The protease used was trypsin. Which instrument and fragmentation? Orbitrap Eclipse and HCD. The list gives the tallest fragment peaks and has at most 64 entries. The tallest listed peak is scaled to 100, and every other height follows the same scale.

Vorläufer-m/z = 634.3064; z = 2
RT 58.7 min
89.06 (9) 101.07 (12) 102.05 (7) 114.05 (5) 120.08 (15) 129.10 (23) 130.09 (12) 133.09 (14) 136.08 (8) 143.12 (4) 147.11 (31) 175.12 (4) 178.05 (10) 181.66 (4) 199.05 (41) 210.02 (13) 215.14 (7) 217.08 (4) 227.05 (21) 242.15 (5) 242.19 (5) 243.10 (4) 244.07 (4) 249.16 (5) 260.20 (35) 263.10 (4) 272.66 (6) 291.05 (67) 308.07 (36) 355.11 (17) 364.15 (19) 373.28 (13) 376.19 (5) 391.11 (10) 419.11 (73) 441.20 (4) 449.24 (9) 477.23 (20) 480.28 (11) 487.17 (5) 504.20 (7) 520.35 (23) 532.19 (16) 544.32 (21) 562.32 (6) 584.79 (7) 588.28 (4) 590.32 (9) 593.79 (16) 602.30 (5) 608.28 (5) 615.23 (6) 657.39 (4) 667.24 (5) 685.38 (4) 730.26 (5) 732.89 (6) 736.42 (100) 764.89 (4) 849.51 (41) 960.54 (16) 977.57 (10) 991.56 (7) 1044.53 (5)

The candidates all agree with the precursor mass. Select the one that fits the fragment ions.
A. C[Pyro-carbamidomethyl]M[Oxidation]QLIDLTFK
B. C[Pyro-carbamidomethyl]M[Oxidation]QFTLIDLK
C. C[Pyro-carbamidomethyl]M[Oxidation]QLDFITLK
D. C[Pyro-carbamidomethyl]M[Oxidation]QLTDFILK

Option D. Compare the matched b and y ions: 7 for A, 6 for B, 8 for C and 10 for D.

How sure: 0.90
Labelled peaks: y(1) +K (147.11) | y(2) +L (260.20) | y(3) +I (373.28) | y(4) +F (520.35) | y(6) +TD (736.42) | y(7) +L (849.51) | y(8) +Q (977.57) | b(2) +C[Pyro-carbamidomethyl]M[Oxidation] (291.05) | b(3) +Q (419.11) | b(4) +L (532.19) | y(1)-H2O (129.10) | y(1)-NH3 (130.09) | y(2)-H2O (242.19) | y(8)-NH3 (960.54) | y(8)-H2O^2 (480.28) | b(2)-CH4SO (227.05) | b(3)-CH4SO (355.11) | b(5)-H2O (615.23) | b(6)-H2O (730.26) | a(3) (391.11) | a(4) (504.20) | precursor-CH4SO^2 (602.30) | int. LT (215.14) | int. TD (217.08) | int. QL (242.15) | int. DF (263.10) | int. TDF (364.15) | int. DFI (376.19) | int. LTDF (477.23) | imm Q (101.07) | imm F (120.08)